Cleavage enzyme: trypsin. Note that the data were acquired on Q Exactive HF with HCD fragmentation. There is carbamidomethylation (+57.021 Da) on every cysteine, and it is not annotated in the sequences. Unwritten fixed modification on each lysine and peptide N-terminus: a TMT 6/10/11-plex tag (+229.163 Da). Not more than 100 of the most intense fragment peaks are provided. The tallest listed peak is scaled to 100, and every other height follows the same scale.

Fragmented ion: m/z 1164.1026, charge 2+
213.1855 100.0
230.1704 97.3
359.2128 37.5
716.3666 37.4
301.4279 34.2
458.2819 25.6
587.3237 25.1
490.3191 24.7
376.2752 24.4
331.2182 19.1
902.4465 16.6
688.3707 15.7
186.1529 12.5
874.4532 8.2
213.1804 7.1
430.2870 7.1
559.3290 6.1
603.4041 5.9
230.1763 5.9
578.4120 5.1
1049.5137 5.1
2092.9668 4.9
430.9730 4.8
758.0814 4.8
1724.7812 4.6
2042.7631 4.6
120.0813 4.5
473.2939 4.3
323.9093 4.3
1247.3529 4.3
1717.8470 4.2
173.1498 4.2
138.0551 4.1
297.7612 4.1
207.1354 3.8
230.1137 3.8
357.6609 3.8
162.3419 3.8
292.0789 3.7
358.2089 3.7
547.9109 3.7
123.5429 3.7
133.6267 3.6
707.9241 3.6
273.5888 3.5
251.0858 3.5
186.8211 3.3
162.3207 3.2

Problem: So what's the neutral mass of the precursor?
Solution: That works out to 2326.191 Da: (m/z − 1.00728) × 2.

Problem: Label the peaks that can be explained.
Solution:
376.28  y1 +K
490.32  y2 +N
603.40  y3 +L
359.21  b1 +E
458.28  b2 +V
587.32  b3 +E
716.37  b4 +E
902.45  b5 +W
1049.51  b6 +F
1724.78  b12
473.29  y2-17
331.22  a1
430.29  a2
559.33  a3
688.37  a4
874.45  a5
120.08  F immonium
230.17  intact tag

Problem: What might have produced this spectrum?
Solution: {"EVEEWFTTQSEELNK": "90%"}

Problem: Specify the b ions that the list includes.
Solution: b1, b2, b3, b4, b5, b6 and b12.

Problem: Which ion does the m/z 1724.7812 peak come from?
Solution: The signal at m/z 1724.7812 is annotated b12: the first 12 residues (EVEEWFTTQSEE), charge 1+.

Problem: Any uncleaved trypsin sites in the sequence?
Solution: No, none.